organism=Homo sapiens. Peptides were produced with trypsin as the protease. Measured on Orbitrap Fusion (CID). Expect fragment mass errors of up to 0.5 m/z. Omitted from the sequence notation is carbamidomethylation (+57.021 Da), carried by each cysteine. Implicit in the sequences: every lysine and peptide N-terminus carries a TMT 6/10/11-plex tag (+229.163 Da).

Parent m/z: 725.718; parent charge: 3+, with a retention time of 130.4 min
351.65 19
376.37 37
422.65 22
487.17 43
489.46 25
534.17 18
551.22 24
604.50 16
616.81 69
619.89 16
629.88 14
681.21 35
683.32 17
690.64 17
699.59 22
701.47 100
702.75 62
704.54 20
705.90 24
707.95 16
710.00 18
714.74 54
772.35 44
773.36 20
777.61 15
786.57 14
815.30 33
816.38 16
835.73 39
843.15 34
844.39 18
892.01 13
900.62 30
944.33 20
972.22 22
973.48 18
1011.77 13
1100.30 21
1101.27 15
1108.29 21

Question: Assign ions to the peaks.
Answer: y1+ = 376.37, y4+ = 701.47, y5+ = 815.30, y6+ = 944.33, y10++ = 702.75, b5+ = 772.35, b6+ = 843.15, b7+ = 972.22, b7++ = 487.17, b8+ = 1100.30, b8++ = 551.22, b10++ = 681.21, b12++ = 786.57, b14++ = 900.62, y4-H2O+ = 683.32, b5+ M+1 = 773.36, y5+ M+1 = 816.38, b8+ M+1 = 1101.27

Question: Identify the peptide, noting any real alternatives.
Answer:
* NVESIAEQMENPDLK 0.99

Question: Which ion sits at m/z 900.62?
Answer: Peak at m/z 900.62, assigned b14++: the first 14 residues (NVESIAEQMENPDL), charge 2+.